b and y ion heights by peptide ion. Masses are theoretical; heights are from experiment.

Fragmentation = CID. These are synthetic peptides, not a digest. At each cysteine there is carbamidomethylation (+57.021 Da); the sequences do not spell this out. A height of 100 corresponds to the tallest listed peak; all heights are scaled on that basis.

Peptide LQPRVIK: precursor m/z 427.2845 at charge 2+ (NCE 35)
<pre>
147.113 [3] [y1]
242.150 [33] [b2]
306.713 [3] [y5++]
354.232 [1] [b6++]
370.742 [4] [y6++]
594.372 [9] [b5]
612.419 [100] [y5]
707.456 [14] [b6]
</pre>

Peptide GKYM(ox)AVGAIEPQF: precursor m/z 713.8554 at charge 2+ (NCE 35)
<pre>
294.145 [5] [y2]
391.198 [61] [y3]
496.222 [2] [b4]
520.240 [17] [y4]
567.260 [8] [b5]
631.316 [22] [b12++]
633.324 [7] [y5]
666.328 [54] [b6]
685.345 [7] [y12++]
704.361 [30] [y6]
723.349 [2] [b7]
761.383 [29] [y7]
794.387 [7] [b8]
860.451 [7] [y8]
907.471 [45] [b9]
931.488 [4] [y9]
1036.513 [100] [b10]
1133.566 [2] [b11]
1241.587 [3] [y11]
</pre>

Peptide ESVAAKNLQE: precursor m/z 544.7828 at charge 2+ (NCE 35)
<pre>
217.082 [2] [b2]
276.119 [18] [y2]
293.663 [2] [b6++]
316.150 [13] [b3]
351.693 [4] [y6++]
387.187 [16] [b4]
389.203 [9] [y3]
407.227 [11] [b8++]
436.745 [20] [y8++]
458.225 [22] [b5]
471.256 [100] [b9++]
480.261 [36] [y9++]
503.246 [18] [y4]
586.320 [11] [b6]
631.341 [64] [y5]
700.362 [11] [b7]
702.378 [62] [y6]
773.415 [49] [y7]
813.446 [31] [b8]
872.484 [13] [y8]
941.505 [38] [b9]
959.516 [4] [y9]
</pre>

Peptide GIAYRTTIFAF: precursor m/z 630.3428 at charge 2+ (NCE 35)
<pre>
237.123 [13] [y2]
242.150 [1] [b3]
384.192 [26] [y3]
497.276 [9] [y4]
512.285 [15] [b9++]
545.290 [11] [y9++]
547.803 [100] [b10++]
561.314 [8] [b5]
598.324 [4] [y5]
662.362 [4] [b6]
699.371 [4] [y6]
763.410 [16] [b7]
855.472 [5] [y7]
876.494 [85] [b8]
1018.536 [5] [y8]
1023.562 [42] [b9]
1089.573 [6] [y9]
1094.599 [19] [b10]
</pre>

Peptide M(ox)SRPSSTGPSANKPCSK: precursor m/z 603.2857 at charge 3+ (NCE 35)
<pre>
234.145 [7] [y2]
235.075 [7] [b2]
288.134 [3] [b5++]
367.187 [10] [y6++]
391.176 [10] [b3]
394.175 [7] [y3]
410.685 [13] [b8++]
446.221 [7] [y8++]
488.229 [7] [b4]
491.228 [90] [y4]
494.748 [93] [y9++]
502.727 [7] [b10++]
523.258 [47] [y10++]
538.245 [7] [b11++]
573.782 [23] [y11++]
575.261 [17] [b5]
619.323 [20] [y5]
659.314 [7] [b13++]
662.293 [13] [b6]
709.341 [17] [y14++]
733.366 [57] [y6]
763.340 [43] [b7]
787.391 [17] [y15++]
787.856 [3] [b15++]
804.403 [50] [y7]
820.362 [100] [b8]
830.907 [10] [y16++]
891.435 [33] [y8]
988.488 [20] [y9]
1004.447 [10] [b10]
1045.510 [7] [y10]
1075.484 [10] [b11]
1189.527 [10] [b12]
</pre>

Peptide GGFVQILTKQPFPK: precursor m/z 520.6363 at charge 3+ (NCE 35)
<pre>
244.166 [9] [y2]
244.647 [1] [y4++]
262.119 [14] [b3]
361.187 [15] [b4]
372.724 [8] [y6++]
391.234 [4] [y3]
423.248 [19] [y7++]
472.782 [37] [b9++]
479.790 [4] [y8++]
488.287 [78] [y4]
489.246 [15] [b5]
536.332 [7] [y9++]
536.811 [47] [b10++]
585.338 [6] [b11++]
600.361 [66] [y10++]
602.330 [18] [b6]
616.345 [10] [y5]
649.895 [100] [y11++]
658.872 [12] [b12++]
707.398 [6] [b13++]
715.414 [19] [b7]
723.429 [40] [y12++]
751.940 [20] [y13++]
816.461 [7] [b8]
944.556 [4] [b9]
1072.615 [3] [b10]
</pre>